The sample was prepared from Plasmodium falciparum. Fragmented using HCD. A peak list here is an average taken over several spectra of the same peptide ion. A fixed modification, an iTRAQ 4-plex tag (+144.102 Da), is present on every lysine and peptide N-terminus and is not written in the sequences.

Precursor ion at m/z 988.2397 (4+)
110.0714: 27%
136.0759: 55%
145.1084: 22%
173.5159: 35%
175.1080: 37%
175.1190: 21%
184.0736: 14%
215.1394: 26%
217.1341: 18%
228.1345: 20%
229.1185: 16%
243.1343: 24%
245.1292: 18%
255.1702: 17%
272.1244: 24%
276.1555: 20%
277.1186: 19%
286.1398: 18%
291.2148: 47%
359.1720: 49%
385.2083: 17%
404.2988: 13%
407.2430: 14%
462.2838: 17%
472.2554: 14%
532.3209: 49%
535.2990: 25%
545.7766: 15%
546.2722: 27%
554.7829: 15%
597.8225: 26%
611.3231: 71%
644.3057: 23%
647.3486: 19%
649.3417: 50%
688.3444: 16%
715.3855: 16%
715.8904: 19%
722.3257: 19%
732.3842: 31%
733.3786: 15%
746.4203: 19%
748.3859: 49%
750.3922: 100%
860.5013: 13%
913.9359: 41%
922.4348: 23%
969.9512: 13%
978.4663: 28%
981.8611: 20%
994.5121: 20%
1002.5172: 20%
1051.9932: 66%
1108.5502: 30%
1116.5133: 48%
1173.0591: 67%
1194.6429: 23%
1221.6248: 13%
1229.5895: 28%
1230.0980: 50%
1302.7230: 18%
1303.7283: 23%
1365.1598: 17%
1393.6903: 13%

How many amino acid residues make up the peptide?
Peptide length = 32 residues.

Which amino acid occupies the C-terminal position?
Arginine (R)

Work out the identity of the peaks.
136.0759 immonium Y; 145.1084 cleaved tag; 175.1190 y1; 215.1394 int. IE-CO; 217.1341 int. PF-CO; 228.1345 int. VQ; 243.1343 int. IE; 245.1292 int. PF; 272.1244 int. GDV; 277.1186 int. EF; 286.1398 int. IGD; 359.1720 int. PFN; 385.2083 int. IGDV; 407.2430 b2; 472.2554 int. PFNI; 535.2990 b3; 597.8225 y9++; 644.3057 int. PFNIGD; 649.3417 b4; 722.3257 y6; 732.3842 b5-H2O; 733.3786 b5-H2O 13C; 748.3859 y12++; 750.3922 b5; 913.9359 y15++; 922.4348 y8; 969.9512 y16-NH3++; 978.4663 y16++; 994.5121 b7; 1051.9932 y17++; 1108.5502 b8; 1116.5133 y18++; 1173.0591 y19++; 1194.6429 y9; 1221.6248 b9; 1229.5895 y20++; 1230.0980 y20++ 13C; 1365.1598 y23++; 1393.6903 b11

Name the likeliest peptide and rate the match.
YVQNTPFNIGDVIIEFESEDSVDKSIQNMSSR 0.99

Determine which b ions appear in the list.
b2, b3, b4, b5, b7, b8, b9 and b11.

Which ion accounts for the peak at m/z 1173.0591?
m/z 1173.0591 is labelled y19++, which refers to the last 19 residues (IEFESEDSVDKSIQNMSSR), charge 2+.

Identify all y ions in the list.
y1, y6, y8, y9, y12, y15, y16, y17, y18, y19, y20 and y23.